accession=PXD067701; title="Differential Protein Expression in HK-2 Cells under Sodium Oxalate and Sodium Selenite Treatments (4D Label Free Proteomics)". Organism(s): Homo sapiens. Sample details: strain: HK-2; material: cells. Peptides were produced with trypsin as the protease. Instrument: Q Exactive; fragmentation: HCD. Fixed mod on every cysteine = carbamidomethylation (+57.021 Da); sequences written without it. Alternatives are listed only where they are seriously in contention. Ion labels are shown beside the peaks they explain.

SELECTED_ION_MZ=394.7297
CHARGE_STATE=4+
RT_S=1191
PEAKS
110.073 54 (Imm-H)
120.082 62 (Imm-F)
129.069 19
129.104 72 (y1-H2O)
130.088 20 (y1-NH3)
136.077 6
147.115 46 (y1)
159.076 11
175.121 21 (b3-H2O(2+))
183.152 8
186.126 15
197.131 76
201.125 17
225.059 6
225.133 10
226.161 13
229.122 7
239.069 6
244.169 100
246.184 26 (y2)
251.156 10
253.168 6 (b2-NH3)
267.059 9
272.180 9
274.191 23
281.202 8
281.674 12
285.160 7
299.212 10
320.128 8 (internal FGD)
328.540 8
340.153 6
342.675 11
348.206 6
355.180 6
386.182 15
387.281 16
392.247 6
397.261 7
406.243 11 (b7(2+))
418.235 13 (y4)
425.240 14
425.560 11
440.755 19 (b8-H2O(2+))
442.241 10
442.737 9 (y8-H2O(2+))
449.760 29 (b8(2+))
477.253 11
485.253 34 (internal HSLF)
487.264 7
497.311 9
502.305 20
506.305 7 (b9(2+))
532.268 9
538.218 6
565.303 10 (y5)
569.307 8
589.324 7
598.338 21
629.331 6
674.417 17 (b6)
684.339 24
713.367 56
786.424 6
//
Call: LRPGIHHSLFGDVK (very high)
Modified residues: none
Precursor error: +13.6 ppm
Bonds covered: 7 of 13
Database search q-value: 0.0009
Organism: Homo sapiens
Residues whose order the peaks leave open: L1-H6, G11-D12